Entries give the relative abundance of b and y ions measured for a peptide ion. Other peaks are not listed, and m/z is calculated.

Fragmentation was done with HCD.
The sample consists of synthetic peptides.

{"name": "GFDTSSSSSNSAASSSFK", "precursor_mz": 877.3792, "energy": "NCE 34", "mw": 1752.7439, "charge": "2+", "peak_list": [[1246.555,1.000,"y13"],[985.458,0.739,"y10"],[626.314,0.707,"y6"],[205.097,0.492,"b2"]]}

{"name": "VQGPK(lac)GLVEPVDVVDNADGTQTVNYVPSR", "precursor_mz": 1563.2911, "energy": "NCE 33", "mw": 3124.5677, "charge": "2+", "peak_list": [[359.204,1.000,"y3"],[1221.622,0.431,"y11"],[735.378,0.366,"y6"],[458.272,0.248,"y4"],[752.430,0.207,"b7"],[621.336,0.177,"y5"],[1521.729,0.176,"y14"],[175.119,0.148,"y1"],[935.495,0.131,"y8"],[980.541,0.120,"b9"],[851.499,0.113,"b8"],[1636.756,0.096,"y15"],[1336.649,0.095,"y12"],[285.156,0.075,"b3"],[1735.825,0.072,"y16"],[834.447,0.072,"y7"],[639.346,0.071,"b6"],[1407.686,0.070,"y13"],[228.134,0.067,"b2"],[1063.553,0.059,"y9"]]}

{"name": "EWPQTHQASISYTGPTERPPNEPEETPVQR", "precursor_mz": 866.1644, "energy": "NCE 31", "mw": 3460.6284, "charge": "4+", "peak_list": [[966.974,1.000,"y17 2+"],[938.463,0.932,"y16 2+"],[1017.498,0.493,"y18 2+"],[1142.546,0.252,"y20 2+"],[1049.509,0.221,"y28 3+"],[1099.030,0.220,"y19 2+"],[478.246,0.165,"y8 2+"],[316.129,0.155,"b2"],[955.484,0.147,"y8"],[175.119,0.112,"y1"],[499.299,0.108,"y4"],[696.841,0.097,"y12 2+"],[729.389,0.089,"y6"],[600.346,0.080,"y5"],[978.443,0.072,"b8"],[1392.675,0.050,"y12"],[858.432,0.049,"y7"],[1065.475,0.047,"b9"],[889.937,0.047,"y15 2+"],[625.978,0.043,"y16 3+"],[1096.513,0.038,"b29 3+"],[839.413,0.037,"y14 2+"],[633.299,0.034,"b11 2+"],[303.178,0.031,"y2"],[765.355,0.030,"b13 2+"],[1242.604,0.028,"y22 2+"],[533.241,0.027,"b9 2+"],[907.406,0.026,"b7"],[644.985,0.025,"y17 3+"],[1342.151,0.022,"y24 2+"],[1428.654,0.017,"b12"],[774.892,0.017,"y13 2+"],[793.865,0.016,"b14 2+"],[1199.088,0.016,"y21 2+"],[1586.723,0.015,"b14"],[1278.122,0.015,"y23 2+"],[1198.570,0.014,"y10"],[1178.559,0.014,"b10"],[1530.702,0.013,"b27 2+"],[836.391,0.013,"b22 3+"],[940.790,0.013,"y25 3+"],[1410.681,0.012,"y25 2+"],[852.417,0.012,"y23 3+"],[300.677,0.012,"y5 2+"],[779.347,0.012,"b6"],[1529.702,0.011,"b13"],[755.363,0.009,"b20 3+"],[1461.205,0.009,"y26 2+"],[489.725,0.009,"b8 2+"],[678.668,0.008,"y18 3+"],[1111.536,0.007,"y29 3+"],[402.246,0.007,"y3"],[714.831,0.007,"b12 2+"],[1265.591,0.006,"b11"],[842.392,0.005,"b15 2+"],[1525.234,0.005,"y27 2+"],[1254.083,0.004,"b22 2+"],[1573.760,0.004,"y28 2+"],[250.153,0.003,"y4 2+"]]}

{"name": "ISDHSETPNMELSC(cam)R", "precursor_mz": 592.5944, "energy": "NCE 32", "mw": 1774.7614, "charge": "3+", "peak_list": [[535.266,1.000,"y4"],[422.182,0.683,"y3"],[664.308,0.514,"y5"],[770.332,0.365,"b7"],[175.119,0.248,"y1"],[795.349,0.227,"y6"],[981.427,0.222,"b9"],[503.726,0.140,"y8 2+"],[669.284,0.133,"b6"],[909.392,0.112,"y7"],[335.146,0.107,"b6 2+"],[335.150,0.107,"y2"],[453.209,0.095,"b4"],[540.241,0.076,"b5"],[201.123,0.075,"b2"],[434.196,0.073,"b8 2+"],[491.217,0.071,"b9 2+"],[1112.468,0.061,"b10"],[1006.444,0.042,"y8"],[268.136,0.041,"y4 2+"],[554.250,0.025,"y9 2+"],[1241.510,0.021,"b11"],[211.594,0.016,"y3 2+"],[621.259,0.010,"b11 2+"],[1323.567,0.004,"y11"],[385.669,0.004,"b7 2+"],[1236.535,0.003,"y10"],[556.737,0.003,"b10 2+"]]}

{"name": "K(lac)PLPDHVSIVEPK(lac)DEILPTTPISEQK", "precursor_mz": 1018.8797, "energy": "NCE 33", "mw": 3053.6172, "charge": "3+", "peak_list": [[1000.531,1.000,"y9"],[1287.694,0.695,"b11"],[701.383,0.366,"y6"],[1113.615,0.333,"y10"],[1158.652,0.223,"b10"],[298.176,0.200,"b2"],[1059.583,0.162,"b9"],[491.246,0.155,"y4"],[411.260,0.135,"b3"],[147.113,0.120,"y1"],[802.430,0.115,"y7"],[859.467,0.111,"b7"],[914.970,0.090,"b15 2+"],[473.753,0.079,"b8 2+"],[1226.699,0.070,"y11"],[1355.742,0.069,"y12"],[903.478,0.064,"y8"],[644.351,0.063,"b11 2+"],[1470.769,0.063,"y13"],[946.499,0.055,"b8"],[760.399,0.054,"b6"],[850.449,0.053,"b14 2+"],[500.769,0.048,"y9 2+"],[275.171,0.043,"y2"],[579.830,0.041,"b10 2+"],[884.472,0.040,"y15 2+"],[430.237,0.040,"b7 2+"],[1767.938,0.036,"y15"],[1584.863,0.025,"b13"],[530.295,0.021,"b9 2+"],[792.935,0.019,"b13 2+"],[351.195,0.017,"y6 2+"]]}

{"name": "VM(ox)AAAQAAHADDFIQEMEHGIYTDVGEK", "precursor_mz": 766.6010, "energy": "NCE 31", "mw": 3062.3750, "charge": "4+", "peak_list": [[247.111,1.000,"b2"],[432.245,0.869,"y4"],[939.764,0.636,"y26 3+"],[333.177,0.468,"y3"],[981.489,0.436,"y9"],[147.113,0.434,"y1"],[318.148,0.429,"b3"],[559.777,0.295,"y10 2+"],[811.383,0.282,"y7"],[1098.991,0.253,"y19 2+"],[167.092,0.248,"y3 2+"],[892.406,0.199,"y24 3+"],[1167.521,0.199,"y20 2+"],[1118.548,0.179,"y10"],[1168.505,0.176,"b12"],[916.085,0.173,"y25 3+"],[389.185,0.150,"b4"],[276.155,0.149,"y2"],[948.446,0.134,"y16 2+"],[648.320,0.117,"y6"],[1063.473,0.113,"y18 2+"],[988.776,0.111,"y27 3+"],[1203.039,0.105,"y21 2+"],[547.272,0.104,"y5"],[778.683,0.089,"y20 3+"],[818.370,0.089,"y14 2+"],[826.041,0.087,"y22 3+"],[1238.558,0.087,"y22 2+"],[1070.465,0.084,"b20 2+"],[434.211,0.083,"b9 2+"],[689.819,0.082,"y12 2+"],[924.467,0.081,"y8"],[868.727,0.079,"y23 3+"],[802.362,0.070,"y21 3+"],[754.340,0.069,"y13 2+"],[1247.590,0.067,"y11"],[584.756,0.061,"b12 2+"],[1378.631,0.051,"y12"],[874.912,0.047,"y15 2+"],[659.318,0.044,"b7"],[730.355,0.044,"b8"],[460.215,0.043,"y12 3+"],[460.222,0.043,"b5"],[588.281,0.038,"b6"],[911.076,0.037,"b25 3+"],[1005.959,0.033,"y17 2+"],[1635.732,0.029,"y14"],[469.729,0.029,"b10 2+"],[1338.106,0.028,"y24 2+"],[1315.574,0.027,"b13"],[1208.538,0.026,"b22 2+"],[1507.673,0.026,"y13"],[1428.658,0.024,"b14"],[1302.587,0.024,"y23 2+"],[714.832,0.016,"b14 2+"],[843.383,0.015,"b16 2+"],[658.290,0.013,"b13 2+"],[1394.621,0.013,"b26 2+"],[1316.576,0.012,"b24 2+"],[545.915,0.012,"y14 3+"],[806.028,0.010,"b22 3+"],[624.299,0.010,"y11 2+"],[1127.007,0.008,"b21 2+"],[1259.062,0.007,"b23 2+"],[1366.110,0.005,"b25 2+"],[1748.816,0.005,"y15"],[878.053,0.004,"b24 3+"],[1053.478,0.002,"b11"],[583.610,0.002,"y15 3+"],[670.975,0.001,"y17 3+"],[1895.884,0.001,"y16"]]}

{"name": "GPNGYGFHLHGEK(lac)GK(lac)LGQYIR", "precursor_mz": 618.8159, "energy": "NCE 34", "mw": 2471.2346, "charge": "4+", "peak_list": [[636.346,1.000,"y5"],[749.430,0.470,"y6"],[175.119,0.238,"y1"],[451.266,0.222,"y3"],[579.325,0.180,"y4"],[762.355,0.177,"b14 2+"],[862.413,0.128,"b15 2+"],[949.547,0.126,"y7"],[733.844,0.117,"b13 2+"],[288.203,0.104,"y2"],[155.081,0.067,"b2"],[1006.568,0.067,"y8"],[1080.501,0.062,"b10"],[1266.565,0.049,"b12"],[943.442,0.038,"b9"],[269.124,0.037,"b3"],[326.146,0.024,"b4"],[830.358,0.022,"b8"],[633.786,0.022,"b12 2+"],[1523.703,0.022,"b14"],[992.524,0.020,"y16 2+"],[890.479,0.020,"y14 2+"],[1392.748,0.017,"y11"],[1137.522,0.016,"b11"],[1466.681,0.016,"b13"],[1206.684,0.013,"y9"],[918.955,0.012,"b16 2+"],[375.219,0.012,"y6 2+"],[489.209,0.011,"b5"],[765.407,0.011,"y12 2+"],[964.013,0.011,"y15 2+"],[1529.807,0.010,"y12"],[575.278,0.010,"b15 3+"],[693.299,0.010,"b7"],[226.137,0.009,"y3 2+"],[735.380,0.009,"y18 3+"],[569.265,0.008,"b11 2+"],[475.277,0.008,"y7 2+"],[290.166,0.008,"y4 2+"],[540.754,0.008,"b10 2+"],[489.565,0.007,"b13 3+"]]}

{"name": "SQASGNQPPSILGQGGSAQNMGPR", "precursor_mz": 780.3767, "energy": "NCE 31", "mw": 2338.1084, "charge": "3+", "peak_list": [[833.920,1.000,"y17 2+"],[974.447,0.946,"y10"],[1159.527,0.636,"y12"],[673.290,0.574,"b7"],[216.098,0.523,"b2"],[917.426,0.429,"y9"],[329.193,0.361,"y3"],[773.372,0.331,"y7"],[287.135,0.309,"b3"],[574.277,0.259,"y5"],[702.335,0.244,"y6"],[460.234,0.193,"y4"],[860.404,0.165,"y8"],[272.172,0.159,"y2"],[1102.506,0.145,"y11"],[1067.512,0.109,"b11"],[770.343,0.103,"b8"],[1272.611,0.102,"y13"],[785.394,0.082,"y16 2+"],[374.167,0.081,"b4"],[459.217,0.053,"y9 2+"],[175.119,0.047,"y1"],[431.188,0.045,"b5"],[1472.727,0.036,"y15"],[1180.596,0.032,"b12"],[1385.695,0.031,"y14"],[954.428,0.031,"b10"],[1666.833,0.029,"y17"],[580.267,0.027,"y12 2+"],[636.809,0.024,"y13 2+"],[387.190,0.023,"y7 2+"],[551.757,0.017,"y11 2+"],[1237.617,0.015,"b13"],[954.971,0.012,"y19 2+"],[487.727,0.010,"y10 2+"],[867.396,0.009,"b9"],[430.706,0.009,"y8 2+"],[736.867,0.007,"y15 2+"],[1365.676,0.006,"b14"],[1422.697,0.005,"b15"]]}

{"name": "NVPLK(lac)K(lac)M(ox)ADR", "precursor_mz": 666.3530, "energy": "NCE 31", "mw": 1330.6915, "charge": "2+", "peak_list": [[559.797,1.000,"y8 2+"],[1118.587,0.601,"y8"],[175.119,0.353,"y1"],[214.119,0.224,"b2"],[708.334,0.220,"y5"],[508.218,0.143,"y4"],[908.451,0.123,"y6"],[511.271,0.101,"y7 2+"],[311.171,0.098,"b3"],[1021.535,0.066,"y7"],[361.183,0.040,"y3"],[290.146,0.038,"y2"],[454.729,0.032,"y6 2+"],[609.332,0.025,"y9 2+"],[579.297,0.013,"b9 2+"],[624.372,0.007,"b5"],[486.265,0.004,"b7 2+"],[1217.656,0.003,"y9"]]}

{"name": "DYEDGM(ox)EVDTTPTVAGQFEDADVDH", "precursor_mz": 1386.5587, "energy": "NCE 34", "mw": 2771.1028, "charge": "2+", "peak_list": [[156.077,1.000,"y1"],[271.104,0.880,"y2"],[1203.491,0.649,"y11"],[1500.660,0.600,"y14"],[556.236,0.563,"y5"],[1132.454,0.542,"y10"],[485.199,0.508,"y4"],[370.172,0.490,"y3"],[671.263,0.428,"y6"],[947.374,0.423,"y8"],[800.306,0.273,"y7"],[279.098,0.256,"b2"],[408.140,0.245,"b3"],[727.224,0.192,"b6"],[856.267,0.188,"b7"],[580.189,0.161,"b5"],[955.335,0.128,"b8"],[1403.607,0.106,"y13"],[1302.560,0.094,"y12"]]}

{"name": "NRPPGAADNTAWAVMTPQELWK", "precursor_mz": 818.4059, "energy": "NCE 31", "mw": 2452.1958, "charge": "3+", "peak_list": [[1032.518,1.000,"y8"],[800.430,0.729,"y6"],[994.470,0.712,"b10"],[147.113,0.577,"y1"],[901.478,0.577,"y7"],[661.815,0.572,"b13 2+"],[1065.507,0.531,"b11"],[1131.587,0.511,"y9"],[533.257,0.291,"b11 2+"],[333.192,0.284,"y2"],[664.353,0.282,"b7"],[711.350,0.255,"b14 2+"],[593.315,0.238,"b6"],[1202.624,0.234,"y10"],[271.151,0.207,"b2"],[497.739,0.204,"b10 2+"],[390.193,0.189,"b8 2+"],[779.379,0.187,"b8"],[1322.624,0.181,"b13"],[400.719,0.180,"y6 2+"],[575.319,0.172,"y4"],[1251.587,0.139,"b12"],[776.870,0.095,"b15 2+"],[446.276,0.082,"y3"],[730.374,0.056,"y12 2+"],[601.816,0.045,"y10 2+"],[966.470,0.044,"y17 2+"],[1043.507,0.025,"y19 2+"],[352.192,0.023,"y5 2+"],[1552.733,0.019,"b15"],[1388.703,0.016,"y11"],[1653.780,0.016,"b16"]]}